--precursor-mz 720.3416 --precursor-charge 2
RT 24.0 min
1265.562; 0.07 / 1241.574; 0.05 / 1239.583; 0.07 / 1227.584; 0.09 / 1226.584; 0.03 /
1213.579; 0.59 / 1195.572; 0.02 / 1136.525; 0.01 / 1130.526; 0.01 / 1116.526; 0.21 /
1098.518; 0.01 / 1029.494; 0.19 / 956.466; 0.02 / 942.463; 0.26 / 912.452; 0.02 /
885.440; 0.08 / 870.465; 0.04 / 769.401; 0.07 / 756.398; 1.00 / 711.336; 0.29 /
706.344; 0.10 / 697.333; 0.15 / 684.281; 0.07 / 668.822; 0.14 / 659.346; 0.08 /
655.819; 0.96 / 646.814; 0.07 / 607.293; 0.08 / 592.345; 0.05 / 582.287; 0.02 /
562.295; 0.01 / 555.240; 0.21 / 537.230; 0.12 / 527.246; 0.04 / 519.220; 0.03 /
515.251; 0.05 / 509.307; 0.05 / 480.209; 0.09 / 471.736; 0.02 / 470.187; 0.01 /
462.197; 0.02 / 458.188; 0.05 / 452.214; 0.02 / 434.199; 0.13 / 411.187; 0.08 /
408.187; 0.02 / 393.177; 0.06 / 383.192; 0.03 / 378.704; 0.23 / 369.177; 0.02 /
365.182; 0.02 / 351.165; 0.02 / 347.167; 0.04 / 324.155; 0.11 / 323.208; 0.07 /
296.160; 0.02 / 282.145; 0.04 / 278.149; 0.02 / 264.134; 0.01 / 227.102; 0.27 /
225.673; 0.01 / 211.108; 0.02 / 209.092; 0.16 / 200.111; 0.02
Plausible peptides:
1. [+27.9949]-TPPSSGEPPKSGDR (uncertain)
2. T[+27.9949]PPSSGEPPKSGDR (outside chance)
These differ only in where the modification sits.
Protein: Microtubule-associated protein tau (MAPT, P10636) | Taxon: Homo sapiens | Precursor neutral mass: 1438.669 Da
Ion assignments, taking the likeliest candidate: 347.167 y(3), 434.199 y(4), 562.295 y(5), 659.346 y(6), 756.398 y(7), 378.704 y(7)^2, 885.440 y(8), 942.463 y(9), 471.736 y(9)^2, 1029.494 y(10), 515.251 y(10)^2, 1116.526 y(11), 1213.579 y(12), 607.293 y(12)^2, 655.819 y(13)^2, 227.102 b(2), 324.155 b(3), 411.187 b(4), 555.240 b(6), 684.281 b(7), 1265.562 b(13), 1098.518 y(11)-H2O, 1195.572 y(12)-H2O, 646.814 y(13)-H2O^2, 209.092 b(2)-H2O, 393.177 b(4)-H2O, 480.209 b(5)-H2O, 537.230 b(6)-H2O, 296.160 a(3), 383.192 a(4), 527.246 a(6), 711.336 precursor-H2O^2, 264.134 internal-PPS-H2O, 282.145 internal-PPS, 323.208 internal-PPK, 369.177 internal-PPSS, 458.188 internal-PSSGE, 582.287 internal-PPKSGD

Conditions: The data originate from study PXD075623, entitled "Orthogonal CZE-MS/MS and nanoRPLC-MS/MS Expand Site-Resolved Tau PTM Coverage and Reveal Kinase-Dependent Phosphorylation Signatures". The sample was sourced from Homo sapiens. Sample details: material: recombinant tau protein; treatment: GSK3β in vitro phosphorylation; tau isoform: 2N4R. The proteins had been digested by trypsin. Spectra from Orbitrap Exploris 480, fragmentation method HCD.